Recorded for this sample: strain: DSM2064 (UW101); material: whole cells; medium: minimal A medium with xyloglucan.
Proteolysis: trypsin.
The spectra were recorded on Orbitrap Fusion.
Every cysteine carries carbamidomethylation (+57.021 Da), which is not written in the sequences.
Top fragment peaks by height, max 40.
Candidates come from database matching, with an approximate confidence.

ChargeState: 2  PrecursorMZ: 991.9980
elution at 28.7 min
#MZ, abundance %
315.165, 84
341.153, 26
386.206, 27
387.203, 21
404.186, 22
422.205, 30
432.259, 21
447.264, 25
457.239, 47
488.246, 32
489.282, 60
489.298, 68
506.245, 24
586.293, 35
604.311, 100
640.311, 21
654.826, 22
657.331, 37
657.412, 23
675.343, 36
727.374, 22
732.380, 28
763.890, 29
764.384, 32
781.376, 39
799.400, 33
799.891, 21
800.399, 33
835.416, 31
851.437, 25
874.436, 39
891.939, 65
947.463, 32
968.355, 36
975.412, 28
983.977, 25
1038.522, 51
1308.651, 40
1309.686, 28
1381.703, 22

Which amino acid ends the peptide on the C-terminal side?
That is arginine (R).

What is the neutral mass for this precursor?
1981.981 Da, i.e. (m/z − 1.00728) × 2.

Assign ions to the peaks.
315.165: b(3); 386.206: b(4); 432.259: y(3); 457.239: b(5); 489.282: y(4); 586.293: b(6)-H2O; 604.311: b(6); 654.826: y(13)++; 657.331: b(7)-H2O; 675.343: b(7); 732.380: b(8); 763.890: y(15)++; 781.376: y(6); 799.400: y(16)++; 874.436: b(10); 891.939: y(18)++; 1038.522: y(9); 1308.651: y(13)

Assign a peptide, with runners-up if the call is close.
TVNAAFAGAAAGSIYEGEKR [99%]

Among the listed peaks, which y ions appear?
y3, y4, y6, y9, y13, y15, y16 and y18.

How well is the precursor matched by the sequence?
With a calculated m/z of 992.0002, the error comes to -2.2 ppm.

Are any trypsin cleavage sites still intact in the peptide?
1 in total, after K19.

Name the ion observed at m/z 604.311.
The peak at m/z 604.311 is assigned to b(6), which represents the first 6 residues (TVNAAF), charge 1+.